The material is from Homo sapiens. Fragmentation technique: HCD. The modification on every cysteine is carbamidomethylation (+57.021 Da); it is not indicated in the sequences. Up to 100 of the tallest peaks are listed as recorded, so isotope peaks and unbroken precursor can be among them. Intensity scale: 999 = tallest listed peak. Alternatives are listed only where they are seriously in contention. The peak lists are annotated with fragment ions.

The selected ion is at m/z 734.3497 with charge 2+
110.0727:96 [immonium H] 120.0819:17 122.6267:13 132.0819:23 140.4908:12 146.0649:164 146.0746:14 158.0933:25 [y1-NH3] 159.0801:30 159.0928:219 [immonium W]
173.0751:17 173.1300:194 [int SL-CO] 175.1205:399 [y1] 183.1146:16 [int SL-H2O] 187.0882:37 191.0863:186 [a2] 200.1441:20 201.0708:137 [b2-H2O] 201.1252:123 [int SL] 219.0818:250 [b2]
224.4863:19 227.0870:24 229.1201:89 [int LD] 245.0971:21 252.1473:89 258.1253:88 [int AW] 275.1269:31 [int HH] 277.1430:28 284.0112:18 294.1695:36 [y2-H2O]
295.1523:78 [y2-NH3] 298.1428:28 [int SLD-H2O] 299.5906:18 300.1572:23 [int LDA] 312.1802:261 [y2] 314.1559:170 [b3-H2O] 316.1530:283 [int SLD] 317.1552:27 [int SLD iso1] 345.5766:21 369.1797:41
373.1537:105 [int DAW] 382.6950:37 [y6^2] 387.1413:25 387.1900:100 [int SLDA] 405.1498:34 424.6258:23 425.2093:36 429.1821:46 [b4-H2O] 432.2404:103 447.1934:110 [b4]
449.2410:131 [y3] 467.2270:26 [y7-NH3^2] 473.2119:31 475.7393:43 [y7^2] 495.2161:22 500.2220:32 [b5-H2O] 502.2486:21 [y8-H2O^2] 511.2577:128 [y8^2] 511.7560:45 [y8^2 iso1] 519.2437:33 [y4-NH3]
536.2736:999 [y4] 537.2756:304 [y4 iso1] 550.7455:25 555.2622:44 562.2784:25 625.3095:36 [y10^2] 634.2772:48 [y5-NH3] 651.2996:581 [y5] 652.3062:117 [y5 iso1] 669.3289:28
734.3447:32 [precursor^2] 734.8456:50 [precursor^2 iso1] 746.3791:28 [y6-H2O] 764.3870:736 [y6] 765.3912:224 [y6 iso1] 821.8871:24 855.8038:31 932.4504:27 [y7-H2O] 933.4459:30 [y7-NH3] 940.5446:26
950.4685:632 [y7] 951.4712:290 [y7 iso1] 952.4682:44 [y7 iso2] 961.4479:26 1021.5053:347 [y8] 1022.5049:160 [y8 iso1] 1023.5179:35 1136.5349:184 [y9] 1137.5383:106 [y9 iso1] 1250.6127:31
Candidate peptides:
1. MSLDAWLDSHHR (confidence 99%)
Modified residues: none
Theoretical neutral mass: 1466.6725 Da
Explained intensity: 88%
Bonds covered: 10 of 11
Source protein: 3-hydroxyanthranilate 3,4-dioxygenase (HAAO, P46952)
Organism: Homo sapiens
Neutral mass: 1466.685 Da
Order taken from the database: M1-S2